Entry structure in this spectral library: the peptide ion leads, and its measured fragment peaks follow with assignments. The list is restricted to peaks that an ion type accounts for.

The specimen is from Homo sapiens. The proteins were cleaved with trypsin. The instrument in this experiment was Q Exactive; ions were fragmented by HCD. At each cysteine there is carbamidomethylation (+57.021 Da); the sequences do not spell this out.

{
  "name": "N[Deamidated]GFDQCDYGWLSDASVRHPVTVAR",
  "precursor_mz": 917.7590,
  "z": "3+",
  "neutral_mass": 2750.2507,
  "mz_array": [120.081, 136.076, 175.119, 244.092, 263.103, 292.129, 320.124, 417.140, 435.150, 546.182, 563.209, 596.848, 642.392, 654.361, 697.877, 754.419, 779.452, 838.266, 847.459, 867.460, 875.969, 957.501, 1015.014, 1086.521, 1095.029, 1150.548, 1159.058, 1216.571],
  "intensity_array": [587, 62, 121, 99, 108, 68, 116, 98, 204, 73, 58, 508, 114, 95, 436, 530, 73, 60, 307, 80, 977, 753, 623, 103, 1000, 282, 270, 278],
  "label": ["immonium F", "immonium Y", "y1", "int. DQ", "int. FD", "a3", "b3", "b4-H2O", "b4", "b5-NH3", "b5", "y11²⁺", "y6", "y12²⁺", "y13²⁺", "y14²⁺", "y7", "b7", "y15²⁺", "y16-NH3²⁺", "y16²⁺", "y17²⁺", "y18²⁺", "y19-NH3²⁺", "y19²⁺", "y20-NH3²⁺", "y20²⁺", "y21²⁺"]
}
Posterior probability: 99%